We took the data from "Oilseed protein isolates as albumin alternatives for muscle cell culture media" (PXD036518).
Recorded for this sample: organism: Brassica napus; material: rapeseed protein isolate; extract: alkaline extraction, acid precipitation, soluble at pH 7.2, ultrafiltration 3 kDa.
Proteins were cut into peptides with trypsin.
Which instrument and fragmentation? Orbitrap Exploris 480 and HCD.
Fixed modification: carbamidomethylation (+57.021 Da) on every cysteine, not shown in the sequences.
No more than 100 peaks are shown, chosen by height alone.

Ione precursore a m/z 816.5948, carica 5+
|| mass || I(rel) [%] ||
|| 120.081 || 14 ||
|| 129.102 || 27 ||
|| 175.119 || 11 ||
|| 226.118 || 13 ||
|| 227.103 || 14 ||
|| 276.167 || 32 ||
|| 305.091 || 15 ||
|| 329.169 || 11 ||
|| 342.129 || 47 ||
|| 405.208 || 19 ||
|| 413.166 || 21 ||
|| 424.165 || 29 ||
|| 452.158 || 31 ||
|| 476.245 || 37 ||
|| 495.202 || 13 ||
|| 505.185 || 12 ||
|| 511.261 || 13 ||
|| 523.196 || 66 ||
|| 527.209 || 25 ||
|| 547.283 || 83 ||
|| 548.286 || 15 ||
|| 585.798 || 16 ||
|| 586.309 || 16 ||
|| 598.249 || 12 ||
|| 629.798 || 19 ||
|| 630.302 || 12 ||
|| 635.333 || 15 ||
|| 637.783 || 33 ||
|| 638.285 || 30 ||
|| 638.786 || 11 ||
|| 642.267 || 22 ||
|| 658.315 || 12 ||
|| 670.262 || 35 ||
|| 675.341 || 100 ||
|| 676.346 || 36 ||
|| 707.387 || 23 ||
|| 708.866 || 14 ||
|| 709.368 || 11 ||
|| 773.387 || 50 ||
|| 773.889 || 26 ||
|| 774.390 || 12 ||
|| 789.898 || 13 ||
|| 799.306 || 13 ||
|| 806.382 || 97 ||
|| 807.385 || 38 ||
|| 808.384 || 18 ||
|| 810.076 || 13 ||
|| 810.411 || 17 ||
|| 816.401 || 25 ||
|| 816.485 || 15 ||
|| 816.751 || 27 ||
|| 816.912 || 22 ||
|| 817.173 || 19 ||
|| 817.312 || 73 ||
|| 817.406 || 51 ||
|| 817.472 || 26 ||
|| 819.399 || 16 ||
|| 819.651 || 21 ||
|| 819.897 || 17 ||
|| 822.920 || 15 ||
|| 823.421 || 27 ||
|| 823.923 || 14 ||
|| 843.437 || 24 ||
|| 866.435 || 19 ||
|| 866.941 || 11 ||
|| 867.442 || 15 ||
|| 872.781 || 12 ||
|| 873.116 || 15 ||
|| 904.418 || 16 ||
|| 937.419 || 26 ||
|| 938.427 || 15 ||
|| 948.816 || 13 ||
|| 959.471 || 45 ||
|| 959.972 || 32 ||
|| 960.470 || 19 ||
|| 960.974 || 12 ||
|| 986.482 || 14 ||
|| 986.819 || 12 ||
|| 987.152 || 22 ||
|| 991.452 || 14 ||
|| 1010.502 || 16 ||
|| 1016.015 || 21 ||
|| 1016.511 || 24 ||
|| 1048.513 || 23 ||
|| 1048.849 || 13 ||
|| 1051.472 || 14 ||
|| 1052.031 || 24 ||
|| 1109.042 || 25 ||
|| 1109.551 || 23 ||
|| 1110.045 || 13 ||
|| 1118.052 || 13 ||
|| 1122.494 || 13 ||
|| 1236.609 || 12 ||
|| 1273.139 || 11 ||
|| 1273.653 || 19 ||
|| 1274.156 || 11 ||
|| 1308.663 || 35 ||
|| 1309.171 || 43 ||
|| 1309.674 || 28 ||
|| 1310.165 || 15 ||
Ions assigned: 120.081 immonium F; 175.119 y1+; 226.118 int PQ; 227.103 int EP; 276.167 y2+; 329.169 y6-H2O++; 342.129 int PED; 405.208 y3+; 413.166 int APED; 476.245 y4+; 511.261 b4+; 527.209 int PEDAN; 547.283 y5+; 548.286 y5+ iso1; 585.798 b10++; 635.333 b11++; 658.315 y6-NH3+; 675.341 y6+; 676.346 y6+ iso1; 707.387 b6+; 708.866 b12++; 709.368 b12++ iso1; 773.387 b13++; 773.889 b13++ iso1; 774.390 b13++ iso2; 806.382 y7+; 807.385 y7+ iso1; 808.384 y7+ iso2; 822.920 b14++; 823.421 b14++ iso1; 823.923 b14++ iso2; 866.435 b15++; 866.941 b15++ iso1; 867.442 b15++ iso2; 872.781 b24+++; 873.116 b24+++ iso1; 937.419 y8+; 938.427 y8+ iso1; 959.471 b17++; 959.972 b17++ iso1; 960.470 b17++ iso2; 960.974 b17++ iso3; 986.482 b27+++; 986.819 b27+++ iso1; 987.152 b27+++ iso2; 1016.015 b18++; 1016.511 b18++ iso1; 1051.472 y9+; 1109.042 b20++; 1109.551 b20++ iso1; 1110.045 b20++ iso2; 1122.494 y10+; 1273.139 b23++; 1308.663 b24++; 1309.171 b24++ iso1; 1309.674 b24++ iso2; 1310.165 b24++ iso3
Candidate peptides:
1. RPQEPVKYGDVFEVSGELADKTVAPEDANMMQAAETR (confidence 99%)
Modifications: none | Mass error: -0.9 ppm | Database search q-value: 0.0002 | Neutral mass: 4077.938 Da